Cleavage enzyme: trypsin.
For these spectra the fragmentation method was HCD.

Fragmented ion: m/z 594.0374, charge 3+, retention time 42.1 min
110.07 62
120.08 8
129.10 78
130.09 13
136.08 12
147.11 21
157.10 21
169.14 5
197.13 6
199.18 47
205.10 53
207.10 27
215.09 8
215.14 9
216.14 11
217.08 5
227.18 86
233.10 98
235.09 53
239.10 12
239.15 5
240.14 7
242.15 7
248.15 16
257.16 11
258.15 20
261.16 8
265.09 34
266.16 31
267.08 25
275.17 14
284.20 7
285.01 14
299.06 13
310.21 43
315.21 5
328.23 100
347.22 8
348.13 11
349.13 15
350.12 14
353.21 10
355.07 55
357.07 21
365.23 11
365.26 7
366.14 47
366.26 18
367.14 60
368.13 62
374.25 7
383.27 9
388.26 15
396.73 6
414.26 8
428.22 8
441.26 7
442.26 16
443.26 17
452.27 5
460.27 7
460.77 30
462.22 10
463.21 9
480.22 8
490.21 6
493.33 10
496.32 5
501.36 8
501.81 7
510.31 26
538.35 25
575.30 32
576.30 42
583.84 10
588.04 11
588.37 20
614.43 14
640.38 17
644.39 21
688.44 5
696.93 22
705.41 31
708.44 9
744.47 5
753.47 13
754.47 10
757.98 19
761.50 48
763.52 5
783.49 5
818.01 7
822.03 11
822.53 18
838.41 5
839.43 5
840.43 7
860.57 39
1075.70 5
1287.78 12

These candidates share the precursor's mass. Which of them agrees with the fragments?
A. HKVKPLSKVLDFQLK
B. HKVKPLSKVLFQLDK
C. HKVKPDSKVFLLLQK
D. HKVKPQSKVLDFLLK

Option C, HKVKPDSKVFLLLQK. b and y ions matched to peaks: 11 for A, 9 for B, 25 for C and 9 for D.

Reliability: very high
Annotation:
110.07  imm H
120.08  imm F
129.10  y1-H2O
130.09  y1-NH3
147.11  y1
248.15  b2-H2O
257.16  y2-H2O
258.15  y2-NH3
266.16  b2
275.17  y2
315.21  internal SKV
347.22  b3-H2O
353.21  b6^2+
365.23  b3
374.25  internal FLL
388.26  y3
396.73  b7^2+
428.22  internal KPDS
460.77  b8^2+
493.33  b4
510.31  b9^2+
538.35  y9^2+
583.84  b10^2+
588.04  precursor-H2O^3+
588.37  precursor-NH3^3+
614.43  y5
640.38  b11^2+
644.39  y11^2+
696.93  b12^2+
705.41  b6
708.44  y12^2+
744.47  y6-NH3
753.47  b13^2+
757.98  y13^2+
761.50  y6
822.03  y14^2+
822.53  y14^2+ isotope
860.57  y7
1075.70  y9
1287.78  y11